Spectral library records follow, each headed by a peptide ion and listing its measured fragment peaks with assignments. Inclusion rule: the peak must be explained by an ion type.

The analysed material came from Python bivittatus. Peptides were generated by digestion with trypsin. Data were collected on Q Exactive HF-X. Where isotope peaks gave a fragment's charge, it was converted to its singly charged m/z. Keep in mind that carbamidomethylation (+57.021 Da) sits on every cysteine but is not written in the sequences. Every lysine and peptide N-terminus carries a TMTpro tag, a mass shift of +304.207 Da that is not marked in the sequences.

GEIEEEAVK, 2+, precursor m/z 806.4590
305.214	62	whole tag
362.236	34	b1+
451.320	244	y1+
463.284	19	a2+
491.279	120	b2+
550.389	82	y2+
576.368	24	a3+
604.363	75	b3+
621.426	97	y3+
705.411	12	a4+
733.405	93	b4+
750.468	56	y4+
834.454	13	a5+
862.448	85	b5+
879.511	51	y5+
963.496	23	a6+
991.490	143	b6+
1008.554	51	y6+
1034.533	10	a7+
1062.528	175	b7+
1121.638	34	y7+
1133.599	15	a8+
1161.596	142	b8+
1611.909	999	parent+
Confidence in the match: confident